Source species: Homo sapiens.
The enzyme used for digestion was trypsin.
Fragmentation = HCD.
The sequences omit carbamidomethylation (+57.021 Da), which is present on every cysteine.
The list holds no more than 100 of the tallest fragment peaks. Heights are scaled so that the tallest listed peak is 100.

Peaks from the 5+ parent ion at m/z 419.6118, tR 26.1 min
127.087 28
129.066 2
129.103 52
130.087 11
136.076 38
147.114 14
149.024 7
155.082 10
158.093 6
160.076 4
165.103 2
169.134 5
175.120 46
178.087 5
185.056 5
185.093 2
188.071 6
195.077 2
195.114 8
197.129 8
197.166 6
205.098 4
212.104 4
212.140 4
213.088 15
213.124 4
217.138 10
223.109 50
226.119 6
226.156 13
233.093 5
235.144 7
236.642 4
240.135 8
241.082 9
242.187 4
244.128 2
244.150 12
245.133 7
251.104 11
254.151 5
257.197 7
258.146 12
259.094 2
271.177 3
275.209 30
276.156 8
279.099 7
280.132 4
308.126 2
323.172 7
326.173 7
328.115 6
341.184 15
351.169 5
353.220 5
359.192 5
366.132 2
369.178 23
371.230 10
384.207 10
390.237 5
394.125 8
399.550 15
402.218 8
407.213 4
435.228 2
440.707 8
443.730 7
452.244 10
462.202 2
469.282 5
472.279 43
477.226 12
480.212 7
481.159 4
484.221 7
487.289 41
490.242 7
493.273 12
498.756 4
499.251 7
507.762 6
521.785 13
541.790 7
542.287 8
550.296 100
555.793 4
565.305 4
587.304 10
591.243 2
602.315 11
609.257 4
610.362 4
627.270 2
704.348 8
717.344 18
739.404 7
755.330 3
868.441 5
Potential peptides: {"KIEKEEEQLSYDDPDKK": "confident"}
Modified residues: none | Calculated monoisotopic mass: 2093.0164 Da | Precursor mass error: +2.9 ppm | Organism: Homo sapiens | Measured neutral mass: 2093.023 Da | Order not fixed by the main ion series: K1-I2, K4-E7
Assigned peaks: y(1)-H2O at 129.103 | y(1)-NH3 at 130.087 | Imm-Y at 136.076 | y(1) at 147.114 | y(4)-H2O^2 at 235.144 | b(2) at 242.187 | y(4)^2 at 244.150 | y(2)-H2O at 257.197 | y(2) at 275.209 | DDP internal at 328.115 | PDK internal at 341.184 | b(3)-H2O at 353.220 | SYD internal at 366.132 | b(3) at 371.230 | y(3) at 390.237 | YDD internal at 394.125 | y(7)^2 at 440.707 | b(7)^2 at 443.730 | y(4)-H2O at 469.282 | SYDD internal at 481.159 | y(8)^2 at 484.221 | y(4) at 487.289 | b(8)-H2O^2 at 498.756 | b(8)-NH3^2 at 499.251 | b(8)^2 at 507.762 | b(9)-NH3^2 at 555.793 | y(5) at 602.315 | b(5)-H2O at 610.362 | y(6) at 717.344 | b(6)-H2O at 739.404 | b(7)-H2O at 868.441